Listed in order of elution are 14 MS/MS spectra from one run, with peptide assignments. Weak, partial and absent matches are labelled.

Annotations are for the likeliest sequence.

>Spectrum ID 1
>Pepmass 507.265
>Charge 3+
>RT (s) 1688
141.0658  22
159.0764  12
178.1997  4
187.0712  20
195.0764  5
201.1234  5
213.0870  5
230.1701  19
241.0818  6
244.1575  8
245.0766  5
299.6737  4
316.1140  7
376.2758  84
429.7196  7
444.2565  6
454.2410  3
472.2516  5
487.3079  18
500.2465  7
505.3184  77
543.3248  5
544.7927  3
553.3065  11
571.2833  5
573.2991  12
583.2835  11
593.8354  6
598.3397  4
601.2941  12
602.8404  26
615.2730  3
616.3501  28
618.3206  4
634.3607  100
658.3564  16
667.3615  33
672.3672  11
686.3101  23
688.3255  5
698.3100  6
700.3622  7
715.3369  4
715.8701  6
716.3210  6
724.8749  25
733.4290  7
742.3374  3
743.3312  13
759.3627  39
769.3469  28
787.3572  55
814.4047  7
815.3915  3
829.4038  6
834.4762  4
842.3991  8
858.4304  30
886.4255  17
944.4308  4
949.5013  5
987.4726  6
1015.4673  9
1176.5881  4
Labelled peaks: 376.28 = y1+, 505.32 = y2+, 634.36 = y3+, 733.43 = y4+, 834.48 = y5+, 949.50 = y6+, 553.31 = y7++, 602.84 = y8++, 667.36 = y9++, 724.87 = y10++, 187.07 = b2+, 316.11 = b3+, 571.28 = b5+, 686.31 = b6+, 787.36 = b7+, 886.43 = b8+, 1015.47 = b9+, 487.31 = y2-H2O+, 244.16 = y2-H2O++, 616.35 = y3-H2O+, 544.79 = y7-NH3++, 593.84 = y8-H2O++, 658.36 = y9-H2O++, 715.87 = y10-H2O++, 769.35 = b7-H2O+, 159.08 = a2+, 759.36 = a7+, 858.43 = a8+, 987.47 = a9+, 201.12 = internal TV, 245.08 = internal DE, 472.25 = internal VRDT, 500.25 = internal DEVR, 230.17 = whole tag
Best hit: ADEVRDTVEEK[TMT6plex]
Estimated confidence: very high, 99%
Lower-ranked matches: none
Explained intensity: 79%
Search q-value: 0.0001

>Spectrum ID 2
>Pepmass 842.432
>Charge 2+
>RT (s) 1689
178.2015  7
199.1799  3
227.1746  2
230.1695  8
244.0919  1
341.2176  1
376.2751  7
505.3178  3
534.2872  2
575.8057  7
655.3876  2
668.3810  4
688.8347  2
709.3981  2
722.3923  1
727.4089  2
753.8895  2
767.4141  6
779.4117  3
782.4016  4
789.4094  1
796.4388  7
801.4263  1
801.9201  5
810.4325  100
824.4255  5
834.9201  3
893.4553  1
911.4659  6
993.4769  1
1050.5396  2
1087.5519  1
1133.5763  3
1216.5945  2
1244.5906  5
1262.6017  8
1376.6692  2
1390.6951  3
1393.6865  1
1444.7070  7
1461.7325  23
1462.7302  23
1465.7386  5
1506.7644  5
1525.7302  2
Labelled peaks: 376.28 = y1+, 505.32 = y2+, 668.38 = y3+, 796.44 = y4+, 911.47 = y5+, 534.29 = y6++, 227.17 = b2+, 341.22 = b3+, 779.41 = y4-NH3+, 893.46 = y5-H2O+, 1050.54 = y6-NH3+, 1393.69 = y9-CH4SO+, 1506.76 = y10-CH4SO+, 709.40 = b6-CH4SO+, 824.43 = b7-CH4SO+, 1244.59 = b10-CH4SO+, 199.18 = a2+, 810.43 = p-CH4SO++, 230.17 = whole tag
Best hit: ILNEM[Oxidation]RDQYEK[TMT6plex]
Estimated confidence: high, 90%
Lower-ranked matches: none
Explained intensity: 57%
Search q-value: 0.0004

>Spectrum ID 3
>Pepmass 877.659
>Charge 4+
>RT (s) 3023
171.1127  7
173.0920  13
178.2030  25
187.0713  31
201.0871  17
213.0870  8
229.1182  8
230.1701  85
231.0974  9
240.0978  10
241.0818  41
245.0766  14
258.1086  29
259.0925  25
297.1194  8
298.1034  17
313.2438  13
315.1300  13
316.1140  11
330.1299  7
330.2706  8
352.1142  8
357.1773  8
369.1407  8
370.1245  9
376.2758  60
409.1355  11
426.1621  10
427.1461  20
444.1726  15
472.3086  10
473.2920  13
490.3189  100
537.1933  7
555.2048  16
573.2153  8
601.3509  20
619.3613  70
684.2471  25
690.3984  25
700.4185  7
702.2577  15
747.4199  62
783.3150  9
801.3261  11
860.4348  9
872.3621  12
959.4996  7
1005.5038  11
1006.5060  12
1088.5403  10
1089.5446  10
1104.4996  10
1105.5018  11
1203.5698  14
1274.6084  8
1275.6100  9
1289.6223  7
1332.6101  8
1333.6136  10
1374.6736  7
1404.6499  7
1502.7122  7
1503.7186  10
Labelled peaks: 376.28 = y1+, 490.32 = y2+, 619.36 = y3+, 690.40 = y4+, 747.42 = y5+, 1005.50 = y7+, 259.09 = b2+, 316.11 = b3+, 573.22 = b5+, 702.26 = b6+, 801.33 = b7+, 872.36 = b8+, 472.31 = y2-H2O+, 473.29 = y2-NH3+, 601.35 = y3-H2O+, 241.08 = b2-H2O+, 298.10 = b3-H2O+, 427.15 = b4-H2O+, 555.20 = b5-H2O+, 684.25 = b6-H2O+, 783.32 = b7-H2O+, 231.10 = a2+, 171.11 = internal VA, 173.09 = internal EA-CO, 187.07 = internal EG, 201.09 = internal EA, 229.12 = internal EV, 240.10 = internal EQ-H2O, 245.08 = internal DE, 258.11 = internal EQ, 297.12 = internal GEQ-H2O, 315.13 = internal GEQ, 330.13 = internal EAE, 357.18 = internal QEV, 444.17 = internal EGEQ, 700.42 = internal ENK[TMT6plex]V, 230.17 = whole tag, 1006.51 = y7+ 13C
Best hit: EEGEQEVAVDEGSDENK[TMT6plex]VEAEEEGAENK[TMT6plex]
Estimated confidence: high, 90%
Lower-ranked matches: none
Explained intensity: 78%
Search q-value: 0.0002

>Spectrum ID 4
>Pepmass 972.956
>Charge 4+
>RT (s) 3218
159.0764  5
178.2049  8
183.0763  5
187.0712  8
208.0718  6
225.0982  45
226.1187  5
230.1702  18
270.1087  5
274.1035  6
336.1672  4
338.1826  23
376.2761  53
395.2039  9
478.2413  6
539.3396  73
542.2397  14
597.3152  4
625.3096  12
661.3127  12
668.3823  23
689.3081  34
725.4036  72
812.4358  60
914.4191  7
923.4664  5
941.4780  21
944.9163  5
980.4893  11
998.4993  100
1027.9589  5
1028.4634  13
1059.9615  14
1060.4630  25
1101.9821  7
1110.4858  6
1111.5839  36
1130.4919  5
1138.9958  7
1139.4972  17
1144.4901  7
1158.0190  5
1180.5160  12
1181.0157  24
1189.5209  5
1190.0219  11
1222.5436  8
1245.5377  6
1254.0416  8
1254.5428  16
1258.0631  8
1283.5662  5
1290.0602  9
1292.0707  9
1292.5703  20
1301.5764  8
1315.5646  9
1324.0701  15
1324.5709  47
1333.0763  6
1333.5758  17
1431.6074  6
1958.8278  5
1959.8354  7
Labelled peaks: 376.28 = y1+, 539.34 = y2+, 668.38 = y3+, 725.40 = y4+, 812.44 = y5+, 941.48 = y6+, 998.50 = y7+, 1111.58 = y8+, 225.10 = b2+, 338.18 = b3+, 395.20 = b4+, 542.24 = b5+, 689.31 = b6+, 914.42 = b8+, 1028.46 = b9+, 944.92 = b17++, 1059.96 = b19++, 1110.49 = b20++, 1139.00 = b21++, 1189.52 = b22++, 1254.04 = b23++, 1333.08 = b25++, 923.47 = y6-H2O+, 980.49 = y7-H2O+, 478.24 = b5-CH4SO+, 625.31 = b6-CH4SO+, 1101.98 = b20-NH3++, 1130.49 = b21-NH3++, 1180.52 = b22-H2O++, 1181.02 = b22-NH3++, 1245.54 = b23-NH3++, 1324.07 = b25-H2O++, 1324.57 = b25-NH3++, 661.31 = a6+, 159.08 = internal TG, 187.07 = internal GE, 226.12 = internal PQ, 274.10 = internal GES, 230.17 = whole tag, 1060.46 = b19++ 13C, 1139.50 = b21++ 13C, 1190.02 = b22++ 13C, 1254.54 = b23++ 13C, 1333.58 = b25++ 13C
Best hit: SHLGM[Oxidation]FPQNSTSEANRDTETGTEASILGESGEYK[TMT6plex]
Estimated confidence: very high, 99%
Lower-ranked matches: none
Explained intensity: 87%
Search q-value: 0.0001

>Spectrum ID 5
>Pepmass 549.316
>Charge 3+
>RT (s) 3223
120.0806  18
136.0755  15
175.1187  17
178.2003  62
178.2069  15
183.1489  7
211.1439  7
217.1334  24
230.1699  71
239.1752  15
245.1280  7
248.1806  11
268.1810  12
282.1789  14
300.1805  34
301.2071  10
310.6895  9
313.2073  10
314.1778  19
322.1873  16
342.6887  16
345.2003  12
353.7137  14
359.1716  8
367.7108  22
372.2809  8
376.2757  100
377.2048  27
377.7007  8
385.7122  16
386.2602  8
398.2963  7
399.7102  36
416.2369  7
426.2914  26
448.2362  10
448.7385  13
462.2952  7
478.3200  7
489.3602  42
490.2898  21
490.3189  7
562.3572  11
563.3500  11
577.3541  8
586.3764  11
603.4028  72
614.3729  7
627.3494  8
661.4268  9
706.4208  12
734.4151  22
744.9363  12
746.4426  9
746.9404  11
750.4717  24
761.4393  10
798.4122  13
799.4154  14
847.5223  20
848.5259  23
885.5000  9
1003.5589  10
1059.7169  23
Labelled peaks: 376.28 = y1+, 489.36 = y2+, 603.40 = y3+, 750.47 = y4+, 847.52 = y5+, 377.20 = b1+, 490.29 = b2+, 627.35 = b3+, 314.18 = b3++, 342.69 = b4++, 798.41 = b5+, 399.71 = b5++, 448.24 = b6++, 586.38 = y3-NH3+, 426.29 = b2-CH4SO+, 563.35 = b3-CH4SO+, 734.42 = b5-CH4SO+, 462.30 = a2+, 359.17 = internal NPF, 120.08 = F immonium, 230.17 = whole tag, 448.74 = b6++ 13C, 799.42 = b5+ 13C, 848.53 = y5+ 13C
Best hit: [TMT6plex]-M[Oxidation]IHGNPFNLK[TMT6plex] at M+1
Estimated confidence: very high, 99%
Lower-ranked matches: none
Explained intensity: 54%
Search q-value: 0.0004

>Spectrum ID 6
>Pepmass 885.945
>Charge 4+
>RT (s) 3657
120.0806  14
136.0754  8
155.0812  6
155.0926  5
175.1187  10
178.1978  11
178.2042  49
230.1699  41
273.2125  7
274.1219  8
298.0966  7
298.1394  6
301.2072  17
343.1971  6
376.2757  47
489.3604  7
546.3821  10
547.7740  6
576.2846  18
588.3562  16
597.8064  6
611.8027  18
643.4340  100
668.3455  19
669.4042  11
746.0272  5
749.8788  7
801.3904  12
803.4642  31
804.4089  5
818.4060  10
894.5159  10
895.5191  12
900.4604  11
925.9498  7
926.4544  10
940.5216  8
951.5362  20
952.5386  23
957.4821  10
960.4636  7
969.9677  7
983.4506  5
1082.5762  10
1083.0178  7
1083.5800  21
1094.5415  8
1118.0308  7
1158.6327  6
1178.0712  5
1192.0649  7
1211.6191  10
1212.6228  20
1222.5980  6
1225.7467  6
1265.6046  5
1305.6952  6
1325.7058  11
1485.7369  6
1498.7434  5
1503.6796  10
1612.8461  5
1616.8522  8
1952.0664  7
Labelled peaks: 376.28 = y1+, 489.36 = y2+, 546.38 = y3+, 643.43 = y4+, 803.46 = y5+, 940.52 = y6+, 1158.63 = y8+, 1305.70 = y9+, 301.21 = b1+, 801.39 = b5+, 900.46 = b6+, 957.48 = b7+, 1094.54 = b8+, 547.77 = b8++, 576.28 = b9++, 1222.60 = b10+, 611.80 = b10++, 668.35 = b11++, 1498.74 = b12+, 749.88 = b12++, 818.41 = b13++, 925.95 = b15++, 1118.03 = b19++, 960.46 = b16-H2O++, 273.21 = a1+, 155.08 = internal PG, 298.10 = internal HC[Carbamidomethyl], 298.14 = internal PEA, 120.08 = F immonium, 136.08 = Y immonium, 230.17 = whole tag, 926.45 = b15++ 13C
Best hit: [TMT6plex]-APWGC[Carbamidomethyl]VGHGALYHSQSPEAFFAHC[Carbamidomethyl]PGIK[TMT6plex] at M+1
Estimated confidence: very high, 99%
Lower-ranked matches: none
Explained intensity: 58%
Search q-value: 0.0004

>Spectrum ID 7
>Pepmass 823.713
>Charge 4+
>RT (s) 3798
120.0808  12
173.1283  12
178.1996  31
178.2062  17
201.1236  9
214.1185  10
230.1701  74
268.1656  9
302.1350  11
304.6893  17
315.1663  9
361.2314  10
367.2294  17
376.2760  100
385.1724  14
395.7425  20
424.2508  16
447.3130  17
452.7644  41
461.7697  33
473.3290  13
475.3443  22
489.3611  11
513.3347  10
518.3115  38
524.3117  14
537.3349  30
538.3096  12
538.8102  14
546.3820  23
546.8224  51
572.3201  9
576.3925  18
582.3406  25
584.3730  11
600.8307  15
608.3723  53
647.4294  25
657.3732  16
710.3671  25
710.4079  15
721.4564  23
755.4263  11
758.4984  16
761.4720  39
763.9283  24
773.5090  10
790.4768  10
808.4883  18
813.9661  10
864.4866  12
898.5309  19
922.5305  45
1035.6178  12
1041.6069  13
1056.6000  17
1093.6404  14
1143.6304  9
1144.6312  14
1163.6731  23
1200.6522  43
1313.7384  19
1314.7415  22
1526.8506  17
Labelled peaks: 376.28 = y1+, 489.36 = y2+, 546.38 = y3+, 647.43 = y4+, 761.47 = y5+, 898.53 = y6+, 1056.60 = y8+, 1143.63 = y9+, 572.32 = y9++, 1200.65 = y10+, 600.83 = y10++, 1313.74 = y11+, 657.37 = y11++, 1526.85 = y14+, 763.93 = y14++, 367.23 = b1+, 424.25 = b2+, 537.33 = b3+, 608.37 = b4+, 304.69 = b4++, 721.46 = b5+, 361.23 = b5++, 808.49 = b6+, 922.53 = b7+, 461.77 = b7++, 1035.62 = b8+, 518.31 = b8++, 546.82 = b9++, 1163.67 = b10+, 582.34 = b10++, 790.48 = b6-H2O+, 395.74 = b6-H2O++, 452.76 = b7-H2O++, 538.31 = b9-NH3++, 173.13 = internal LS-CO, 201.12 = internal LS, 214.12 = internal VGG, 302.14 = internal VSD, 315.17 = internal LSN, 230.17 = whole tag, 538.81 = b9-NH3++ 13C, 1144.63 = y9+ 13C, 1314.74 = y11+ 13C
Best hit: [TMT6plex]-HGLALSNLGAVSDVTVGGVIGSGTHNTGIK[TMT6plex] at M+2
Estimated confidence: very high, 99%
Lower-ranked matches: none
Explained intensity: 77%
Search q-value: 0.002

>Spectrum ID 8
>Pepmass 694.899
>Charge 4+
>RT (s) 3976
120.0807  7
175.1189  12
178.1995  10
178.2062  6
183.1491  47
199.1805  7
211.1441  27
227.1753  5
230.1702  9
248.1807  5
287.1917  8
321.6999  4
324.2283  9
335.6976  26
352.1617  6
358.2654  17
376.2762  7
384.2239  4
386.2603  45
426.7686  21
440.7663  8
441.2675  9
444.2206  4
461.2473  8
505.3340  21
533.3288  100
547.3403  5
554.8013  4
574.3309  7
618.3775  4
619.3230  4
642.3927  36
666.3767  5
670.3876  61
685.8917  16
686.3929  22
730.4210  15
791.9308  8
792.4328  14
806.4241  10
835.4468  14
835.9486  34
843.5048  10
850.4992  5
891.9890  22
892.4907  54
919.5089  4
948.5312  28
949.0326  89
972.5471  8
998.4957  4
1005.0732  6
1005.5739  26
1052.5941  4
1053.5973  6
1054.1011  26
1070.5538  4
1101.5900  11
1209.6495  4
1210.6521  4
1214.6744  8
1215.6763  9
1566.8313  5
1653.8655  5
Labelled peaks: 175.12 = y1+, 461.25 = y4+, 574.33 = y5+, 730.42 = y7+, 843.50 = y8+, 972.55 = y9+, 1101.59 = y10+, 1214.67 = y11+, 685.89 = y12++, 791.93 = y14++, 835.45 = y15++, 891.99 = y16++, 948.53 = y17++, 1005.07 = y18++, 1053.60 = y19++, 287.19 = b1+, 386.26 = b2+, 533.33 = b3+, 670.39 = b4+, 335.70 = b4++, 384.22 = b5++, 440.77 = b6++, 444.22 = y4-NH3+, 358.27 = a2+, 505.33 = a3+, 642.39 = a4+, 183.15 = internal PI-CO, 199.18 = internal II-CO, 211.14 = internal PI, 227.18 = internal II, 324.23 = internal PII, 120.08 = F immonium, 230.17 = whole tag, 441.27 = b6++ 13C, 686.39 = y12++ 13C, 792.43 = y14++ 13C, 835.95 = y15++ 13C, 892.49 = y16++ 13C, 949.03 = y17++ 13C, 1005.57 = y18++ 13C, 1054.10 = y19++ 13C, 1215.68 = y11+ 13C
Best hit: [TMT6plex]-GVFHPIIISPDRIEELGVISQAR at M+1
Estimated confidence: very high, 99%
Lower-ranked matches: none
Explained intensity: 87%
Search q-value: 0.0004

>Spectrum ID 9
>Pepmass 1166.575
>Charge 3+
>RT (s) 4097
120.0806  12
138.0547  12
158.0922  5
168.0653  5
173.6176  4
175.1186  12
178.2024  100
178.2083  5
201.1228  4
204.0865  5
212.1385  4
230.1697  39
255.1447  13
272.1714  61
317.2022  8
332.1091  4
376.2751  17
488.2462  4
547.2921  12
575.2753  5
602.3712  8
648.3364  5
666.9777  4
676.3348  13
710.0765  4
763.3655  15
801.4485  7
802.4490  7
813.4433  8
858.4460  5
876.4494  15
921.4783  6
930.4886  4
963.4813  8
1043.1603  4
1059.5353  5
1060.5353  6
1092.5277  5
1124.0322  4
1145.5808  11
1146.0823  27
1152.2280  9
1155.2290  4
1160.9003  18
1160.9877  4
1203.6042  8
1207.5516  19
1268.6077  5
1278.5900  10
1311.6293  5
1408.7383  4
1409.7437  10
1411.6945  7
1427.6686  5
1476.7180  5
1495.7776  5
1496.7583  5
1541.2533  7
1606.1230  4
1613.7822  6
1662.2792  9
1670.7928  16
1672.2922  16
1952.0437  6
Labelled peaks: 175.12 = y1+, 272.17 = y2+, 488.25 = y4+, 575.28 = y5+, 801.45 = y7+, 930.49 = y8+, 1059.54 = y9+, 813.44 = y14++, 921.48 = y16++, 1145.58 = y20++, 317.20 = b1+, 547.29 = b3+, 676.33 = b4+, 763.37 = b5+, 876.45 = b6+, 963.48 = b7+, 1092.53 = b8+, 1207.55 = b9+, 1278.59 = b10+, 158.09 = y1-NH3+, 255.14 = y2-NH3+, 1408.74 = y12-NH3+, 1495.78 = y13-NH3+, 858.45 = b6-H2O+, 648.34 = a4+, 332.11 = internal SED, 120.08 = F immonium, 230.17 = whole tag, 802.45 = y7+ 13C, 1060.54 = y9+ 13C, 1146.08 = y20++ 13C, 1409.74 = y12-NH3+ 13C
Best hit: [TMT6plex]-STEESLSEDAFTESELSPIREELLSSEPR at M+1
Estimated confidence: very high, 99%
Lower-ranked matches: none
Explained intensity: 54%
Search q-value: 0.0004

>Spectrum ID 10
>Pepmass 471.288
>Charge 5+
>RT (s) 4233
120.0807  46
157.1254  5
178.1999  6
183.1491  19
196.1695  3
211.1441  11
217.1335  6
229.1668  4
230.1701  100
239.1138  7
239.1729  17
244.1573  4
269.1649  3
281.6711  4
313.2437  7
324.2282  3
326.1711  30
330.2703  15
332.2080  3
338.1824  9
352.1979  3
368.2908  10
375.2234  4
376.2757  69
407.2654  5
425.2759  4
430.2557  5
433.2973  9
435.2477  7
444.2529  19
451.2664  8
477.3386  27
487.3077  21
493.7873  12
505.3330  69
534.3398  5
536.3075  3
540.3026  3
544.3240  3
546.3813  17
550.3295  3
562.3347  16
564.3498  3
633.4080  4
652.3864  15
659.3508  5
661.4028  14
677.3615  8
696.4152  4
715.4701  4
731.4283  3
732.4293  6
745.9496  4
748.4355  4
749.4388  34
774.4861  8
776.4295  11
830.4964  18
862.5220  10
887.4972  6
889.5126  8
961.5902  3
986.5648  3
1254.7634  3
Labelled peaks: 376.28 = y1+, 652.39 = y3+, 749.44 = y4+, 375.22 = y4++, 862.52 = y5+, 961.59 = y6+, 505.33 = b2+, 715.47 = b4+, 830.50 = b5+, 1254.76 = b9+, 696.42 = b10++, 745.95 = b11++, 487.31 = y2-H2O+, 244.16 = y2-H2O++, 731.43 = y4-H2O+, 330.27 = a1+, 477.34 = a2+, 183.15 = internal PL-CO, 211.14 = internal PL, 239.11 = internal TH, 324.23 = internal PLI, 326.17 = internal PLD, 338.18 = internal THV, 352.20 = internal ITH, 425.28 = internal PLIT, 451.27 = internal ITHV, 536.31 = internal PLDPL, 562.33 = internal PLITH, 661.40 = internal PLITHV, 120.08 = F immonium, 230.17 = whole tag
Best hit: K[TMT6plex]FPLDPLITHVLPFEK[TMT6plex]
Estimated confidence: high, 95%
Lower-ranked matches: none
Explained intensity: 73%
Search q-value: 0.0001

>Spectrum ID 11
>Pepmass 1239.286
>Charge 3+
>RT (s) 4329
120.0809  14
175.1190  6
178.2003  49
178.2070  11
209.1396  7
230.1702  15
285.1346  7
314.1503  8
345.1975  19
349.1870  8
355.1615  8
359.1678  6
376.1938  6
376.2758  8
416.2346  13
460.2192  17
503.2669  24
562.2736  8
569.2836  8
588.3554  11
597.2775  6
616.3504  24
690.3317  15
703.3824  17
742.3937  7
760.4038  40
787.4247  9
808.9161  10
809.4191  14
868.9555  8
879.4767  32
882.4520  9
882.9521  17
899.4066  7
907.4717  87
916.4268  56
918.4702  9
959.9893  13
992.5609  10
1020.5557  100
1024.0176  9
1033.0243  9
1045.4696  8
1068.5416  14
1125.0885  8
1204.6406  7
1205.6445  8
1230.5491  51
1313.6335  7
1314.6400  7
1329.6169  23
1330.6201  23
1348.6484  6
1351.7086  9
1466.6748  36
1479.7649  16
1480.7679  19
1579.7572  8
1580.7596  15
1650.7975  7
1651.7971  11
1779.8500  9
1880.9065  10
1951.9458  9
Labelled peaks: 175.12 = y1+, 376.19 = y3+, 562.27 = y4+, 690.33 = y5+, 916.43 = y7+, 1045.47 = y8+, 1230.55 = y10+, 1329.62 = y11+, 1466.67 = y12+, 1579.76 = y13+, 1650.80 = y14+, 1779.85 = y15+, 345.20 = b1+, 416.23 = b2+, 503.27 = b3+, 616.35 = b4+, 703.38 = b5+, 760.40 = b6+, 907.47 = b7+, 1020.56 = b8+, 1204.64 = b10+, 1351.71 = b11+, 1479.76 = b12+, 808.92 = b13++, 882.45 = b14++, 1033.02 = b17++, 1068.54 = b18++, 359.17 = y3-NH3+, 899.41 = y7-NH3+, 742.39 = b6-H2O+, 959.99 = b16-NH3++, 1024.02 = b17-H2O++, 588.36 = a4+, 879.48 = a7+, 992.56 = a8+, 285.13 = internal HF, 355.16 = internal QEP, 460.22 = internal PSFQ, 597.28 = internal PSFQH, 120.08 = F immonium, 230.17 = whole tag, 809.42 = b13++ 13C, 882.95 = b14++ 13C, 1205.64 = b10+ 13C, 1330.62 = y11+ 13C, 1480.77 = b12+ 13C, 1580.76 = y13+ 13C, 1651.80 = y14+ 13C
Best hit: [TMT6plex]-DASLSGFLPSFQHFATQ[Deamidated]AIHVGQEPEQWNSR at M+1
Estimated confidence: low, 60%
Lower-ranked matches: [TMT6plex]-DASLSGFLPSFQHFATQAIHVGQEPEQWNSR at M+2 (very low, 30%)
The extra dalton could be deamidation or an isotope peak.

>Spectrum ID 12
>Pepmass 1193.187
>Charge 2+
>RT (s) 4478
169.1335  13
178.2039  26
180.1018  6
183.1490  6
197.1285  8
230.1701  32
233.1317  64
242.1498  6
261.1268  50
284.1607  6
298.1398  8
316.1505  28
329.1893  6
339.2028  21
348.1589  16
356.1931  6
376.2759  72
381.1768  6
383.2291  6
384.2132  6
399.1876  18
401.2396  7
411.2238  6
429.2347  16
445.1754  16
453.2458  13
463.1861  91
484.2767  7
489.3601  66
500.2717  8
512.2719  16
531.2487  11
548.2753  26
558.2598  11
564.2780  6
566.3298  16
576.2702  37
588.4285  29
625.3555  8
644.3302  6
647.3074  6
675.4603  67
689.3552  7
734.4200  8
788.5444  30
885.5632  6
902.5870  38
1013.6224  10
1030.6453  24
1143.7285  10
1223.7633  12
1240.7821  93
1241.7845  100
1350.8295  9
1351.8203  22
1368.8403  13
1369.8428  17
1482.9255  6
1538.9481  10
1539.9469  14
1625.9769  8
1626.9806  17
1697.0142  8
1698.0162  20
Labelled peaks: 376.28 = y1+, 489.36 = y2+, 588.43 = y3+, 675.46 = y4+, 788.54 = y5+, 902.59 = y6+, 1030.65 = y7+, 1143.73 = y8+, 1240.78 = y9+, 1368.84 = y10+, 1538.95 = y12+, 1625.98 = y13+, 1697.01 = y14+, 261.13 = b2+, 348.16 = b3+, 463.19 = b4+, 576.27 = b5+, 689.36 = b6+, 885.56 = y6-NH3+, 1013.62 = y7-NH3+, 1223.76 = y9-NH3+, 1350.83 = y10-H2O+, 1351.82 = y10-NH3+, 197.13 = b2-CH4SO+, 284.16 = b3-CH4SO+, 399.19 = b4-CH4SO+, 445.18 = b4-H2O+, 512.27 = b5-CH4SO+, 558.26 = b5-H2O+, 625.36 = b6-CH4SO+, 233.13 = a2+, 548.28 = a5+, 242.15 = internal IQ, 298.14 = internal ISD-H2O, 316.15 = internal ISD, 339.20 = internal IQP, 356.19 = internal LQN, 429.23 = internal ISDL, 453.25 = internal PLQN, 566.33 = internal PLQNL, 230.17 = whole tag, 1241.78 = y9+ 13C, 1369.84 = y10+ 13C, 1539.95 = y12+ 13C
Best hit: M[Oxidation]ISDLIASGIQPLQNLSVLK[TMT6plex]
Estimated confidence: very high, 99%
Lower-ranked matches: none
Explained intensity: 87%
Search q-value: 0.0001

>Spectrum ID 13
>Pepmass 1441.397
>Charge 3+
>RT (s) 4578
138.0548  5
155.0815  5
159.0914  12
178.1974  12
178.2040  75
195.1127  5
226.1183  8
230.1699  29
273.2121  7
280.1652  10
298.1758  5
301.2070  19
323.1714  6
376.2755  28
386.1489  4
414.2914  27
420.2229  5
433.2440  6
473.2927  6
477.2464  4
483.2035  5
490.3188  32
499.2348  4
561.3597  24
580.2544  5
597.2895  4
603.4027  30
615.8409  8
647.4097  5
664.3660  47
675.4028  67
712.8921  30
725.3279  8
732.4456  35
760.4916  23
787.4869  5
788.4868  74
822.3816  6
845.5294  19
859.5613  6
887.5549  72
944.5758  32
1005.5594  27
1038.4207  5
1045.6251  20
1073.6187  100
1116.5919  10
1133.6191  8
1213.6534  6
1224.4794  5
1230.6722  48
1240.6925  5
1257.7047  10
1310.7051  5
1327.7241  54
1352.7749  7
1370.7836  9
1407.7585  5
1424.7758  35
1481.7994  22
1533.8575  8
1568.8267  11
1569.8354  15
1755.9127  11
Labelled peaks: 376.28 = y1+, 490.32 = y2+, 603.40 = y3+, 732.45 = y4+, 845.53 = y5+, 1005.56 = y6+, 1133.62 = y7+, 1230.67 = y8+, 615.84 = y8++, 1327.72 = y9+, 664.37 = y9++, 1424.78 = y10+, 712.89 = y10++, 1481.80 = y11+, 1568.83 = y12+, 301.21 = b1+, 414.29 = b2+, 561.36 = b3+, 675.40 = b4+, 788.49 = b5+, 887.55 = b6+, 944.58 = b7+, 1073.62 = b8+, 1257.70 = b10+, 1370.78 = b11+, 1533.86 = b12+, 473.29 = y2-NH3+, 1116.59 = y7-NH3+, 1213.65 = y8-NH3+, 1310.71 = y9-NH3+, 1407.76 = y10-NH3+, 1352.77 = b11-H2O+, 273.21 = a1+, 647.41 = a4+, 760.49 = a5+, 859.56 = a6+, 1045.63 = a8+, 155.08 = internal GP, 195.11 = internal PP, 226.12 = internal PQ, 280.17 = internal PSL-H2O, 298.18 = internal PSL, 323.17 = internal PPQ, 386.15 = internal PQC[Carbamidomethyl], 420.22 = internal PPPQ, 483.20 = internal PPQC[Carbamidomethyl], 499.23 = internal PQC[Carbamidomethyl]I, 580.25 = internal PPPQC[Carbamidomethyl], 725.33 = internal PPQC[Carbamidomethyl]IE, 159.09 = W immonium, 230.17 = whole tag, 1569.84 = y12+ 13C
Best hit: [TMT6plex]-ALFNLVGEPSLYC[Carbamidomethyl]TSNDGEIGVWSGPPPQC[Carbamidomethyl]IELNK[TMT6plex] at M+2
Estimated confidence: very high, 98%
Lower-ranked matches: none
Explained intensity: 88%
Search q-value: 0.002

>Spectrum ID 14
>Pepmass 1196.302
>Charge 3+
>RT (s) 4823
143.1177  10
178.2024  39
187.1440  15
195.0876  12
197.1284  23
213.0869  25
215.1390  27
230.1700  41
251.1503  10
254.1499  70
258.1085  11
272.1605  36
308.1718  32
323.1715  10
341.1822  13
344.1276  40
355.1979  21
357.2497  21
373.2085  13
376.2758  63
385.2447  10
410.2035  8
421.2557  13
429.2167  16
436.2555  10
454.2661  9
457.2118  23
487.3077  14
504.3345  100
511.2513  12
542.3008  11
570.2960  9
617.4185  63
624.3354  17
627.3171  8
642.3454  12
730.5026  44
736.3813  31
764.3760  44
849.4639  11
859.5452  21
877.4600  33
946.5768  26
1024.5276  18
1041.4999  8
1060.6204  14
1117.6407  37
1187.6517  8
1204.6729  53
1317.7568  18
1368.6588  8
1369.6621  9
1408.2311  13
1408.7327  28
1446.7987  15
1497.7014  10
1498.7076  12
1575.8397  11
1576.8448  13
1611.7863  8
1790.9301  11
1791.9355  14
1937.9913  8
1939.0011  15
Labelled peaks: 376.28 = y1+, 504.33 = y2+, 617.42 = y3+, 730.50 = y4+, 859.55 = y5+, 946.58 = y6+, 1060.62 = y7+, 1117.64 = y8+, 1204.67 = y9+, 1317.76 = y10+, 1446.80 = y11+, 1575.84 = y12+, 1790.93 = y14+, 1937.99 = y15+, 215.14 = b2+, 272.16 = b3+, 385.24 = b4+, 487.31 = y2-NH3+, 1187.65 = y9-NH3+, 197.13 = b2-H2O+, 254.15 = b3-H2O+, 642.35 = b7-H2O+, 187.14 = a2+, 357.25 = a4+, 195.09 = internal GH, 213.09 = internal PD, 251.15 = internal HL, 258.11 = internal QE, 308.17 = internal LGH, 344.13 = internal PDM, 373.21 = internal TGLT, 421.26 = internal ILGH, 457.21 = internal IPDM, 570.30 = internal PDMIL, 627.32 = internal PDMILG, 230.17 = whole tag, 1576.84 = y12+ 13C, 1791.94 = y14+ 13C, 1939.00 = y15+ 13C
Best hit: LTGLTSSIPDMILGHLFSQEELSGNSELIQK[TMT6plex]
Estimated confidence: very high, 99%
Lower-ranked matches: none
Explained intensity: 71%
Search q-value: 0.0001

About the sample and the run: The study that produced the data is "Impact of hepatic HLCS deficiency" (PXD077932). The sample analysed here came from Mus musculus. Recorded for this sample: run type: fraction series; material: liver; genotype: Hlcs floxed; time: 24 h fasted; tmt mix: eGFP-injected control and iCre-injected Hlcs liver knockout; fraction: 11. The peptides come from proteins digested with trypsin. Peptides were fragmented with HCD and the spectra were recorded on Orbitrap Fusion Lumos.